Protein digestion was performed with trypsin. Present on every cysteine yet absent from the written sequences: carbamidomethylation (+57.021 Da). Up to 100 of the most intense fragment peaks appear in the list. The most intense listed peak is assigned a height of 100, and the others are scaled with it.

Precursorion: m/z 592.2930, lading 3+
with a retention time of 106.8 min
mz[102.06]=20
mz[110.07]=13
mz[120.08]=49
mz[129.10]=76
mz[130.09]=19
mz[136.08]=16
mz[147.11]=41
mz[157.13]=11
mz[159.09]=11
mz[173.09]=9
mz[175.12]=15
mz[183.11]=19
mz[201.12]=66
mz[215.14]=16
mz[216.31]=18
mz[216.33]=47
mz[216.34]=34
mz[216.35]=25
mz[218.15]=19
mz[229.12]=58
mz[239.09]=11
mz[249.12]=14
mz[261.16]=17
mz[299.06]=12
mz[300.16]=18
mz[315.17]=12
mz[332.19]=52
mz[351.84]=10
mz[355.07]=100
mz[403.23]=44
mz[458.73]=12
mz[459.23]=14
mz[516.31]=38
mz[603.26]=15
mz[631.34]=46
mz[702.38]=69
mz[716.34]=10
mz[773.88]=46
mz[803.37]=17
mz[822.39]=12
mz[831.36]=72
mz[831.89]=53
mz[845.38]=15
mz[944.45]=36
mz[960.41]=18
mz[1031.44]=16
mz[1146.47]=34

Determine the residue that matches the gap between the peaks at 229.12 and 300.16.
The residue mass of alanine (A) is 71.04, which matches the gap of 71.04.

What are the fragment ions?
{"y1-H2O": 129.10, "b7": 831.36, "y7": 702.38, "a2": 201.12, "b2": 229.12, "y3": 332.19, "y6": 631.34, "y14^2": 773.88, "y4": 403.23, "y1": 147.11, "y5": 516.31, "b8": 944.45, "immonium E": 102.06, "y1-NH3": 130.09, "y2": 218.15, "b3": 300.16, "a7": 803.37, "y15-H2O^2": 822.39, "y3-NH3": 315.17}

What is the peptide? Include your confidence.
LDAMRDELEADLANAK
Assignment confidence: 0.99

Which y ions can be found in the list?
y1, y2, y3, y4, y5, y6, y7 and y14.

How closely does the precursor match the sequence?
The calculated m/z equals 592.2928; accordingly, the error equals +0.3 ppm.

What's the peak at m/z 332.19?
The ion at m/z 332.19 is y3, corresponding to the last 3 residues (NAK), charge 1+.

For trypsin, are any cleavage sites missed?
After R5; 1 in total.